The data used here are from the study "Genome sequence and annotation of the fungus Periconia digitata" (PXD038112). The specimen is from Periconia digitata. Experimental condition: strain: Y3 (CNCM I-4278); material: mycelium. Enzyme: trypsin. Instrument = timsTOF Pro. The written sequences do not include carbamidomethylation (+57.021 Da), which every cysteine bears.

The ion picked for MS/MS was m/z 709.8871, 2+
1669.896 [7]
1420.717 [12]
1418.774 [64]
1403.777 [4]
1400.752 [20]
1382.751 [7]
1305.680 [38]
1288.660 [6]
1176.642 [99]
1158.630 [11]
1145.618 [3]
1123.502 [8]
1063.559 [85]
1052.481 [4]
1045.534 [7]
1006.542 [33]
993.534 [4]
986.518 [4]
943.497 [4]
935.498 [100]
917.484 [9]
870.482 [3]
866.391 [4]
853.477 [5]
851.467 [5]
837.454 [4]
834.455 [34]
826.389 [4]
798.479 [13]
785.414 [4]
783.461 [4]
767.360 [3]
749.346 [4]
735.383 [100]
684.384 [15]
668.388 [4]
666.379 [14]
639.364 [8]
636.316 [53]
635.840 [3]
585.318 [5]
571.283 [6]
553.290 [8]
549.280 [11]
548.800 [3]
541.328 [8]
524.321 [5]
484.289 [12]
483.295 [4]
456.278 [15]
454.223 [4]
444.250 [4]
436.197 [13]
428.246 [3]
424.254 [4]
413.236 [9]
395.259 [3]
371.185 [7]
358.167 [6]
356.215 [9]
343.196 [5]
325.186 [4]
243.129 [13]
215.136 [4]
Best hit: IELGATVVSLSDSK - high, 99%
Modified residues: none | Formula: C61H107N15O23 | Calculated mass: 1417.7664 Da | Precursor mass error: -4.8 ppm | Matched intensity: 70% | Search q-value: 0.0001 | From protein: Glutamate dehydrogenase (PDIGIT_LOCUS11818, A0A9W4UM32) | Observed mass: 1417.760 Da | Residues whose order the peaks leave open: S11-K14
Fragment annotation:
1669.896 [7] = ?
1420.717 [12] = ?
1418.774 [64] = ?
1403.777 [4] = ?
1400.752 [20] = ?
1382.751 [7] = ?
1305.680 [38] = y13
1288.660 [6] = y13-17
1176.642 [99] = y12
1158.630 [11] = y12-18
1145.618 [3] = ?
1123.502 [8] = ?
1063.559 [85] = y11
1052.481 [4] = ?
1045.534 [7] = y11-18
1006.542 [33] = y10
993.534 [4] = ?
986.518 [4] = ?
943.497 [4] = ?
935.498 [100] = y9
917.484 [9] = y9-18
870.482 [3] = b9
866.391 [4] = ?
853.477 [5] = ?
851.467 [5] = ?
837.454 [4] = ?
834.455 [34] = y8
826.389 [4] = ?
798.479 [13] = ?
785.414 [4] = ?
783.461 [4] = b8
767.360 [3] = ?
749.346 [4] = ?
735.383 [100] = y7
684.384 [15] = b7
668.388 [4] = ?
666.379 [14] = b7-18
639.364 [8] = ?
636.316 [53] = y6
635.840 [3] = ?
585.318 [5] = b6
571.283 [6] = ?
553.290 [8] = ?
549.280 [11] = y5
548.800 [3] = ?
541.328 [8] = ?
524.321 [5] = ?
484.289 [12] = ?
483.295 [4] = ?
456.278 [15] = ?
454.223 [4] = ?
444.250 [4] = ?
436.197 [13] = y4
428.246 [3] = ?
424.254 [4] = ?
413.236 [9] = b4
395.259 [3] = ?
371.185 [7] = ?
358.167 [6] = ?
356.215 [9] = b3
343.196 [5] = int(LGAT)
325.186 [4] = ?
243.129 [13] = b2
215.136 [4] = a2